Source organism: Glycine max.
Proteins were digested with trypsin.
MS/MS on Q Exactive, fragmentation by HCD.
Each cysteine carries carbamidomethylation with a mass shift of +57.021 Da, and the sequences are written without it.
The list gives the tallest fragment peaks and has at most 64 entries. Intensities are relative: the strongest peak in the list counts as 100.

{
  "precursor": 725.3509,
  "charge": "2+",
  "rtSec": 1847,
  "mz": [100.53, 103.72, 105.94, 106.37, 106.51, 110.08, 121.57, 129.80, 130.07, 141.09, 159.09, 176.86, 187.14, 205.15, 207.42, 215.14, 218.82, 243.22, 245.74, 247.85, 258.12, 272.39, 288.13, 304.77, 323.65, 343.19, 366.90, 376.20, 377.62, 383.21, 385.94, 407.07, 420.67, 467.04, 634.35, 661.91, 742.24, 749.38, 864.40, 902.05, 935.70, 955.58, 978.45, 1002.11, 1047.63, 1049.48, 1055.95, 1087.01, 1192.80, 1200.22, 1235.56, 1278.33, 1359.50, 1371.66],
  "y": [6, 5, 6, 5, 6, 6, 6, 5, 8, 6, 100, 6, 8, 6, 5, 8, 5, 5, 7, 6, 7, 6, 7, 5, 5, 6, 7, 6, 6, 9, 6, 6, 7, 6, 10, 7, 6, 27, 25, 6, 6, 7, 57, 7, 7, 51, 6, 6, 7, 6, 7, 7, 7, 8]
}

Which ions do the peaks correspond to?
ion	m/z
immonium W	159.09
a(2)	187.14
b(2)	215.14
internal WA	258.12
internal TW	288.13
b(3)-H2O	383.21
y(6)	634.35
y(7)	749.38
y(8)	864.40
y(9)	978.45
y(10)	1049.48
y(11)	1235.56

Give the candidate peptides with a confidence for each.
{"LTWANDDGTSTIR": "very strong, 99%"}

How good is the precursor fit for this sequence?
The mass error is -1.6 ppm, as the calculated m/z is 725.3521.

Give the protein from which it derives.
Cupin type-1 domain-containing protein (LOC100813415, I1LHP6), residues 106 to 118; it is shared, with other genes numbering 1.

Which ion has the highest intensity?
m/z 159.09: immonium W, the immonium ion of tryptophan.

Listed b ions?
b2.